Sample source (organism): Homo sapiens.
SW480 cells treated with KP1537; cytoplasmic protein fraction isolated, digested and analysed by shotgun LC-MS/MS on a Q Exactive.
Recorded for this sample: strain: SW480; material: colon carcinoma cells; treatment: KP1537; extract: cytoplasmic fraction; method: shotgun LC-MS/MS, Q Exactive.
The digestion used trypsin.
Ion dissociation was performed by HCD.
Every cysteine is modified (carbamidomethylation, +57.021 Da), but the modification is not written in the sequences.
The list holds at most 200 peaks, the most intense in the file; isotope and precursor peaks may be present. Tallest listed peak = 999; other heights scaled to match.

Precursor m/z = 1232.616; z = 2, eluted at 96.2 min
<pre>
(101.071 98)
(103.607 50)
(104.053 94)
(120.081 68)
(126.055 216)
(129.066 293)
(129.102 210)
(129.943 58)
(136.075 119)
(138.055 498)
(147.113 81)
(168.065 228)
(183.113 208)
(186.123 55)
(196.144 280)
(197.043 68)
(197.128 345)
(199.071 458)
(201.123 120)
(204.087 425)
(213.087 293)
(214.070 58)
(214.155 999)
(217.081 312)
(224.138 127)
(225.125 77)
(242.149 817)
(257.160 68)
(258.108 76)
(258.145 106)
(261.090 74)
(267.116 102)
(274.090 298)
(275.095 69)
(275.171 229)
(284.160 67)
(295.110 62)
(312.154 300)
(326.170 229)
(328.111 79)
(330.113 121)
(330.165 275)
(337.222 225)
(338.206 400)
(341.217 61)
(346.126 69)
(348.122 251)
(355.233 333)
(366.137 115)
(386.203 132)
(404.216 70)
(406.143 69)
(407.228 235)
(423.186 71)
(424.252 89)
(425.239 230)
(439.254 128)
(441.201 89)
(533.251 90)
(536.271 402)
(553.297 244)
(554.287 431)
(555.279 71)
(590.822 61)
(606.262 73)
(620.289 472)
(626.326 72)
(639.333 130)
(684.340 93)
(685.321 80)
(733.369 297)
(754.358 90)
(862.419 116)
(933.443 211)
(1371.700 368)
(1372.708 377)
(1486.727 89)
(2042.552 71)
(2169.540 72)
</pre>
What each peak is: 147.113 is y1 +K | 275.171 is y2 +Q | 404.216 is y3 +E | 533.251 is y4 +E | 620.289 is y5 +S | 733.369 is y6 +L | 862.419 is y7 +E | 933.443 is y8 +A | 1371.700 is y12 | 1486.727 is y13 +D | 242.149 is b2 +QI | 355.233 is b3 +L | 129.102 is y1-H2O | 257.160 is y2-H2O | 258.145 is y2-NH3 | 386.203 is y3-H2O | 224.138 is b2-H2O | 225.125 is b2-NH3 | 337.222 is b3-H2O | 338.206 is b3-NH3 | 424.252 is b4-H2O | 425.239 is b4-NH3 | 553.297 is b5-H2O | 554.287 is b5-NH3 | 684.340 is b6-H2O | 685.321 is b6-NH3 | 101.071 is a1 | 214.155 is a2 | 183.113 is internal LS-H2O | 199.071 is internal SE-H2O | 201.123 is internal LS | 213.087 is internal DP | 217.081 is internal SE | 258.108 is internal EQ | 261.090 is internal EM | 267.116 is internal MY-CO | 295.110 is internal MY | 312.154 is internal LSE-H2O | 326.170 is internal IDP | 328.111 is internal DPD | 330.113 is internal SEM-H2O | 330.165 is internal LSE | 346.126 is internal SEE | 348.122 is internal SEM | 439.254 is internal PDLL | 441.201 is internal IDPD | 639.333 is internal PDLLAE | 104.053 is imm(M) | 136.075 is imm(Y) | 1372.708 is y12 iso1
First choice: QILSEMYIDPDLLAELSEEQK
Probability: 0.99
PTMs: none
Calculated mass: 2463.2091 Da
Bond coverage: 12 of 20
Organism: Homo sapiens
Neutral mass: 2463.217 Da